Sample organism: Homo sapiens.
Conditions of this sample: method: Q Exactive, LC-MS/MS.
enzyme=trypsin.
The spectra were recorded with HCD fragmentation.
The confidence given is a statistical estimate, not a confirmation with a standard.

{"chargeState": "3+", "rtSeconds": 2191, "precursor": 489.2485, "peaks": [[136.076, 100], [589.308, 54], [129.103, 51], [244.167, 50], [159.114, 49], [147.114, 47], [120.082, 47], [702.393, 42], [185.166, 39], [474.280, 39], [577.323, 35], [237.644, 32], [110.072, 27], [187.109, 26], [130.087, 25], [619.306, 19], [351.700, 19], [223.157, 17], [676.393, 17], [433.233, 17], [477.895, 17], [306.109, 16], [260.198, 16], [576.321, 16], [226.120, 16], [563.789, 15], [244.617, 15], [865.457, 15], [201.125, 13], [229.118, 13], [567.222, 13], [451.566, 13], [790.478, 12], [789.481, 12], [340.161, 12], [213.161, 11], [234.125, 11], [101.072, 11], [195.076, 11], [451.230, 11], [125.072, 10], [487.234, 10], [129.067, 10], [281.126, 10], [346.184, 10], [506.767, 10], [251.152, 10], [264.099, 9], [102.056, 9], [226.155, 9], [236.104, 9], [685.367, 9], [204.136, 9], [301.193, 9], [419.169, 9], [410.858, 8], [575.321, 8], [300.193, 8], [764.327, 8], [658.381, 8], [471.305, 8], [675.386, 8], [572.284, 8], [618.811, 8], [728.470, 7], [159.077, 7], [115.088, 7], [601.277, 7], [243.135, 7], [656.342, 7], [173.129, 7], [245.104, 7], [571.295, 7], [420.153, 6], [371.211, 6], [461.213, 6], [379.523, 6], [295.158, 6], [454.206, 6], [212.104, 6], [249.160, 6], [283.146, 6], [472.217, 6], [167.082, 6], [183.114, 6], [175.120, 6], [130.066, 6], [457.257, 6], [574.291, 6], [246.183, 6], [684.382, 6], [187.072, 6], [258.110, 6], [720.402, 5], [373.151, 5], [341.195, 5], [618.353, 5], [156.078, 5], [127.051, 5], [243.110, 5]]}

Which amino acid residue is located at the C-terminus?
Lysine, symbol K.

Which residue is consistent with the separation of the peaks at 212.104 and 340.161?
The distance between the peaks is 128.057, which fits the residue mass of glutamine (Q), 128.059.

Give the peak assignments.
{"147.114": "y1 +K", "204.136": "y2 +G", "474.280": "y4 +NR", "237.644": "y4 2+", "589.308": "y5 +D", "295.158": "y5 2+", "702.393": "y6 +L", "351.700": "y6 2+", "865.457": "y7 +Y", "433.233": "y7 2+", "506.767": "y8 2+ +F", "563.789": "y9 2+ +N", "451.230": "y11 3+ +PQ", "212.104": "b2 +NP", "340.161": "b3 +Q", "454.206": "b4 +N", "601.277": "b5 +F", "129.103": "y1-H2O", "130.087": "y1-NH3", "187.109": "y2-NH3", "457.257": "y4-NH3", "571.295": "y5-H2O", "572.284": "y5-NH3", "684.382": "y6-H2O", "685.367": "y6-NH3", "618.811": "y10-H2O 2+", "619.306": "y10-NH3 2+", "195.076": "b2-NH3", "201.125": "LD-CO internal", "226.120": "PQ internal", "229.118": "LD internal", "243.110": "QN internal", "487.234": "PQNF internal", "101.072": "immonium Q", "120.082": "immonium F", "136.076": "immonium Y", "451.566": "y11 3+ isotope"}

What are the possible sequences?
NPQNFYLDNRGK, probability 99%